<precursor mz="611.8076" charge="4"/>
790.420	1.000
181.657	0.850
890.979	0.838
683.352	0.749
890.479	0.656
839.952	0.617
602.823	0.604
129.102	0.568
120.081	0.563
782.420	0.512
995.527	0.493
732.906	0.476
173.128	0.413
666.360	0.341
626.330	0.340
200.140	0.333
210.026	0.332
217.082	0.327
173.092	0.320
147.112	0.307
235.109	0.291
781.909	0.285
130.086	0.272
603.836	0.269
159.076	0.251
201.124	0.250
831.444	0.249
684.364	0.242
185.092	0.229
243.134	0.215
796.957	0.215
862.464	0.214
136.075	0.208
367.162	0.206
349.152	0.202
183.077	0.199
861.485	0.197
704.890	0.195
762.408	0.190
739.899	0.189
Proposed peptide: EATTDFTVDSRPLTQVGGDH(cam)IK
Estimated probability: 25%
Runners-up: EATTDFTVDSRPLTQVGGD(cam)HIK 15%; none of these 60%
Same sequence; the site is what is uncertain.
Matched peaks for the first candidate:
790.42 y14++
890.98 y16++ isotope
683.35 y6
890.48 y16++
839.95 y15++
602.82 y11-NH3++
129.10 y1-H2O
120.08 imm. F
782.42 y7
732.91 y13++
173.13 internal TV-CO
626.33 y5
217.08 internal TD
173.09 a2
147.11 y1
781.91 y14-NH3++
130.09 y1-NH3
201.12 internal TV
831.44 y15-NH3++
183.08 b2-H2O

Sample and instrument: The analysed material came from Mus musculus. Sample conditions: material: keratinocytes; genotype: Cre-inducible TurboID-MAP3K1 transgenic. The proteins were cleaved with trypsin. Setup: Orbitrap Eclipse, HCD.